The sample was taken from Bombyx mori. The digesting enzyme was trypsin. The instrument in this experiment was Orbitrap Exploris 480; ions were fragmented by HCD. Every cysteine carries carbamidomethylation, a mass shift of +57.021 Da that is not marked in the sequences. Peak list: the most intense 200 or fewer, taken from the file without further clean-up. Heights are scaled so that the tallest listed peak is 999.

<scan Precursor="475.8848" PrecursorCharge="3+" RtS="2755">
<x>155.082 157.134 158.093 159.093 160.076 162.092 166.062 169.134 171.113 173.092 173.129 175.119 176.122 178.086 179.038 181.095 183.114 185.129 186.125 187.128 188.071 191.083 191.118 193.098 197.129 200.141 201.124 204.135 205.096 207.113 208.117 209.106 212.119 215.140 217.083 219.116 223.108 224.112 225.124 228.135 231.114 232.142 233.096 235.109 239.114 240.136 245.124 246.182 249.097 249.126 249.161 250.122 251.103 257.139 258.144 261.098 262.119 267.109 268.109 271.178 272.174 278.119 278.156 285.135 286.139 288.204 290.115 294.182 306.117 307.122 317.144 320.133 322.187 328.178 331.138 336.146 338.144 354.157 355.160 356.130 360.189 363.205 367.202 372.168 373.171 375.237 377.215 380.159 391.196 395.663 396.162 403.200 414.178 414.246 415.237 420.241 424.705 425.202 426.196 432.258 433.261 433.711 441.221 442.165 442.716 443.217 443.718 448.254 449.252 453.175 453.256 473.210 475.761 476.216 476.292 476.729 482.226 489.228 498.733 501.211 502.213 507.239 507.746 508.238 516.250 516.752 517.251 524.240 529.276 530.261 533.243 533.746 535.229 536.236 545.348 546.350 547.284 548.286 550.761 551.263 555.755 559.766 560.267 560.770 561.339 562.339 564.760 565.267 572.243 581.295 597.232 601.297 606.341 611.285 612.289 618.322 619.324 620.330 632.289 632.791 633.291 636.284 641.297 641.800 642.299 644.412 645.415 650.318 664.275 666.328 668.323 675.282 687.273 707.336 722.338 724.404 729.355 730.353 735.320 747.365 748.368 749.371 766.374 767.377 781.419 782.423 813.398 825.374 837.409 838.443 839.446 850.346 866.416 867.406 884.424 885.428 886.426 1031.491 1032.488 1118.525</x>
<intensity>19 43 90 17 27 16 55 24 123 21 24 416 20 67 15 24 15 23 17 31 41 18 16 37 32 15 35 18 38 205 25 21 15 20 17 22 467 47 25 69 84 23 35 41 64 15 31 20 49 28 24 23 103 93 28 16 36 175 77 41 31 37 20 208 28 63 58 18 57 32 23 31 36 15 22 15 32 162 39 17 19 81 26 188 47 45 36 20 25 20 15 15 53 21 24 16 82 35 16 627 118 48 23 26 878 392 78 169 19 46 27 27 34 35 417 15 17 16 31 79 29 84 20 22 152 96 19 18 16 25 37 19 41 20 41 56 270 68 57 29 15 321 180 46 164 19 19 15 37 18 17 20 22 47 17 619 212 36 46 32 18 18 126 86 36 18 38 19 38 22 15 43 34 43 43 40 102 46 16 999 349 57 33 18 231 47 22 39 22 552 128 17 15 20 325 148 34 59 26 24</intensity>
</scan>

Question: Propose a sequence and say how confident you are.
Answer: GSYSFHEADGSIR
Match probability: 99%

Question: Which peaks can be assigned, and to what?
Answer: 158.09 y1-NH3, 173.13 internal-SI-CO, 175.12 y1, 176.12 y1 iso1, 183.11 internal-SI-H2O, 201.12 internal-SI, 207.11 internal-SF-CO, 208.12 internal-SF-CO iso1, 223.11 internal-SY-CO, 224.11 internal-SY-CO iso1, 235.11 internal-SF, 239.11 internal-HE-CO, 240.14 internal-GSI-H2O, 249.10 internal-HE-H2O, 251.10 internal-SY, 257.14 internal-FH-CO, 258.14 internal-GSI, 267.11 internal-HE, 271.18 y2-NH3, 285.14 internal-FH, 286.14 internal-FH iso1, 288.20 y2, 290.12 b3-H2O, 331.14 b6-H2O 2+, 354.16 internal-SFH-H2O, 355.16 internal-SFH-H2O iso1, 372.17 internal-SFH, 373.17 internal-DGSI, 375.24 y3, 395.66 b7-H2O 2+, 396.16 b7-H2O 2+ iso1, 414.18 internal-FHE, 414.25 y4-H2O, 432.26 y4, 433.26 y4 iso1, 433.71 y8-H2O 2+, 442.72 y8 2+, 443.22 y8 2+ iso1, 443.72 y8 2+ iso2, 453.18 internal-HEAD, 501.21 internal-SFHE, 502.21 internal-SFHE iso1, 516.25 y9 2+, 516.75 y9 2+ iso1, 517.25 y9 2+ iso2, 529.28 y5-H2O, 530.26 y5-NH3, 535.23 internal-YSFH, 536.24 internal-YSFH iso1, 547.28 y5, 548.29 y5 iso1, 550.76 y10-H2O 2+, 551.26 y10-H2O 2+ iso1, 559.77 y10 2+, 560.27 y10 2+ iso1, 560.77 y10 2+ iso2, 601.30 y6-NH3, 618.32 y6, 619.32 y6 iso1, 620.33 y6 iso2, 632.29 y11-H2O 2+, 632.79 y11-H2O 2+ iso1, 633.29 y11-H2O 2+ iso2, 641.30 y11 2+, 641.80 y11 2+ iso1, 642.30 y11 2+ iso2, 729.36 y7-H2O, 730.35 y7-H2O iso1, 747.37 y7, 748.37 y7 iso1, 749.37 y7 iso2, 866.42 y8-H2O, 884.42 y8, 885.43 y8 iso1, 886.43 y8 iso2, 1031.49 y9, 1032.49 y9 iso1, 1118.53 y10
Looks chimeric with: IGGYIATTR/2 at m/z 476.27, with 171.11 b2, 228.14 b3, 377.22 y3, 391.20 b4, 448.25 y4, 561.34 y5, 724.40 y6, 781.42 y7, 838.44 y8